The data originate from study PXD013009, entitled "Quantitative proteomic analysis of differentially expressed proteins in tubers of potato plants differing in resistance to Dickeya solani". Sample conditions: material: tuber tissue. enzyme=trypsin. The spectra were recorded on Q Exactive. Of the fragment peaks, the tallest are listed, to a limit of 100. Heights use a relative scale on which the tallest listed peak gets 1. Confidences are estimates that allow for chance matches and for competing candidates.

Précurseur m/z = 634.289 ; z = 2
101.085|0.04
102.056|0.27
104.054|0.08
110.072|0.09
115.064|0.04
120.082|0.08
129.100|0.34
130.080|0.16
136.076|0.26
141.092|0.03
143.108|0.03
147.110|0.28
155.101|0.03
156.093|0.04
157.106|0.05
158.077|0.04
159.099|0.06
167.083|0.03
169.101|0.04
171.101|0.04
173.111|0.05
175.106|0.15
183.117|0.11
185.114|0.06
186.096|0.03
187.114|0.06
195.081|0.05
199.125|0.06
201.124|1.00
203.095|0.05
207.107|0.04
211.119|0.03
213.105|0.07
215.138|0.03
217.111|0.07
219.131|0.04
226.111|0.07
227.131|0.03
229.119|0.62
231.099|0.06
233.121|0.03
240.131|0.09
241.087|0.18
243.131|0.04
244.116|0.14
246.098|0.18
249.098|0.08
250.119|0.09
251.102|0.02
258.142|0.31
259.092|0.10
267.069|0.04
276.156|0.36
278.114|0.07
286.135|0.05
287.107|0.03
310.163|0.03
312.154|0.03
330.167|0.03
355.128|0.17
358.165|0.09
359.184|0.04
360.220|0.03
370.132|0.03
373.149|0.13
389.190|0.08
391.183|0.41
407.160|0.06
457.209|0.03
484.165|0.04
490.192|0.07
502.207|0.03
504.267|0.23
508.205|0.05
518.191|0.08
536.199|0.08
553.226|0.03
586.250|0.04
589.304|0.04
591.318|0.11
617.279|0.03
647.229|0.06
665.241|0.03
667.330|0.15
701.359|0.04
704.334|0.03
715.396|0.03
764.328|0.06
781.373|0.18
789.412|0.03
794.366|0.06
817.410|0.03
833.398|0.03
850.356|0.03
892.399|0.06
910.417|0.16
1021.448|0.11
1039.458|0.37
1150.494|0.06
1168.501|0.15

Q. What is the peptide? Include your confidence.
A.
- VEEENYIDEK [0.99]

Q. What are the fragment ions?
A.
- 102.056: E immonium
- 136.076: Y immonium
- 201.124: a2
- 229.119: b2
- 231.099: int(EE-CO)
- 250.119: int(NY-CO)
- 258.142: y2-H2O
- 259.092: int(EE)
- 276.156: y2
- 278.114: int(NY)
- 330.167: a3
- 358.165: b3
- 391.183: y3
- 407.160: int(ENY)
- 504.267: y4
- 536.199: int(EENY)
- 667.330: y5
- 781.373: y6
- 892.399: y7-H2O
- 910.417: y7
- 1021.448: y8-H2O
- 1039.458: y8
- 1150.494: y9-H2O
- 1168.501: y9

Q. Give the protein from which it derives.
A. SET protein, phospatase 2A inhibitor (KY290_028883, A0ABQ7UJ57), residues 11 to 20 (other genes whose proteins hold it: 2).